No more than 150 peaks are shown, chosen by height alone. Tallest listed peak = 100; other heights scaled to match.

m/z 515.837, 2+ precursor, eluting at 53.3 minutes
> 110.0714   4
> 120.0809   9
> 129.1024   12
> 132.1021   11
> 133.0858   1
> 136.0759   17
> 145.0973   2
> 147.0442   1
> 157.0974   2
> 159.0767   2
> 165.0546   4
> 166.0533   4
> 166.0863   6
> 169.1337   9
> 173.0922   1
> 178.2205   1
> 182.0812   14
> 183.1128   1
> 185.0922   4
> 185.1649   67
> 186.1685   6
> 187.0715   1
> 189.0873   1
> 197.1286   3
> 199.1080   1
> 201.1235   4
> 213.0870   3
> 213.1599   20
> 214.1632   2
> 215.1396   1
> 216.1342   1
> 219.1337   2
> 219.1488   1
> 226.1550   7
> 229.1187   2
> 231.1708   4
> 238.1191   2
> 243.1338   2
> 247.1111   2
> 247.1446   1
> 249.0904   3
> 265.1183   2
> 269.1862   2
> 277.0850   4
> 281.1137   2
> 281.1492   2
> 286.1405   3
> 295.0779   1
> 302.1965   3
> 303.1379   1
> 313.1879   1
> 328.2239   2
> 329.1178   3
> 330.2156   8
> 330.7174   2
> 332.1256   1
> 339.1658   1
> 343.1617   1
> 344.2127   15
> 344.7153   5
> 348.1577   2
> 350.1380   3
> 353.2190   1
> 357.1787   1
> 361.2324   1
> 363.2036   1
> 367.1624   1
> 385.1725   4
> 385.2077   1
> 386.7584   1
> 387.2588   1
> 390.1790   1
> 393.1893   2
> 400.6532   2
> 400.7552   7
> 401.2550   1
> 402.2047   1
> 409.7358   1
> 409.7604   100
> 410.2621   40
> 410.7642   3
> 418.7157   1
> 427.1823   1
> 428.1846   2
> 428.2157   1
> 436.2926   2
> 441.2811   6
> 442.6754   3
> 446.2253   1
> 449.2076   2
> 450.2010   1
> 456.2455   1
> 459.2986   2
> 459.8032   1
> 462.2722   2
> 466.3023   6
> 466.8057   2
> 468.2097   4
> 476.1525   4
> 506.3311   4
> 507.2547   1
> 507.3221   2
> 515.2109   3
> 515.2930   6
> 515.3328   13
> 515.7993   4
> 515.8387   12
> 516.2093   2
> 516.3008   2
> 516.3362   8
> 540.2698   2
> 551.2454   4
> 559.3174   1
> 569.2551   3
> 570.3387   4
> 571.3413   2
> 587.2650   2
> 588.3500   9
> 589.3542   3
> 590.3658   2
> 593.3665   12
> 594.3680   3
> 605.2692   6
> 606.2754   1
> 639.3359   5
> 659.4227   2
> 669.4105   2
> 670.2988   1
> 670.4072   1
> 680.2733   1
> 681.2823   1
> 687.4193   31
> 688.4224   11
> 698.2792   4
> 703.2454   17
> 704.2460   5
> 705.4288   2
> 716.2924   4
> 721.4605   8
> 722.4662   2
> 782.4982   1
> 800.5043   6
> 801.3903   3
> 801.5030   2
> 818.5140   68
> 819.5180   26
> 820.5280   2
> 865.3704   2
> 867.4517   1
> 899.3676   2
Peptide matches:
#1 VIPKSKFVL (99%)
Modified residues: none
Source protein: Endoplasmic reticulum resident protein 29 (ERP29, P30040)
Species: Homo sapiens
Order not shown by the fragments: K6-F7
Fragment annotation: immonium F (120.0809), y1 (132.1021), a2 (185.1649), a2 iso1 (186.1685), b2 (213.1599), b2 iso1 (214.1632), int. KS (216.1342), int. FV-CO (219.1488), int. PK (226.1550), y2 (231.1708), int. FV (247.1446), int. PKS (313.1879), y6^2 (361.2324), int. SKF (363.2036), b7^2 (400.7552), b7^2 iso1 (401.2550), y7^2 (409.7604), y7^2 iso1 (410.2621), y7^2 iso2 (410.7642), b8-H2O^2 (441.2811), int. SKFV (462.2722), y8^2 (466.3023), y8^2 iso1 (466.8057), y4 (506.3311), p-NH3^2 (507.3221), p^2 (515.8387), p^2 iso1 (516.3362), int. PKSKF (588.3500), int. PKSKF iso1 (589.3542), y5 (593.3665), y5 iso1 (594.3680), int. PKSKFV (687.4193), int. PKSKFV iso1 (688.4224), y6 (721.4605), y6 iso1 (722.4662), b7-H2O (782.4982), b7 (800.5043), b7 iso1 (801.5030), y7 (818.5140), y7 iso1 (819.5180), y7 iso2 (820.5280)

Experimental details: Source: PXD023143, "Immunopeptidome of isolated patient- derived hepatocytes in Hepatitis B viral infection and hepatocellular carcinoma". Taxon: Homo sapiens. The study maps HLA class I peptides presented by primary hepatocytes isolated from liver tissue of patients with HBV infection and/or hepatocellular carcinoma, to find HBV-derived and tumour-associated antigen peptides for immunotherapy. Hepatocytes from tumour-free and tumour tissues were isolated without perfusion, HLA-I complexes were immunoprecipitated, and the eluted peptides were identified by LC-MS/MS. Recorded for this sample: extract: HLA-I bound peptides (immunoprecipitation). Keep in mind that nobody digested this sample with a protease before measuring it. Fragmentation: HCD; instrument: Orbitrap Fusion Lumos.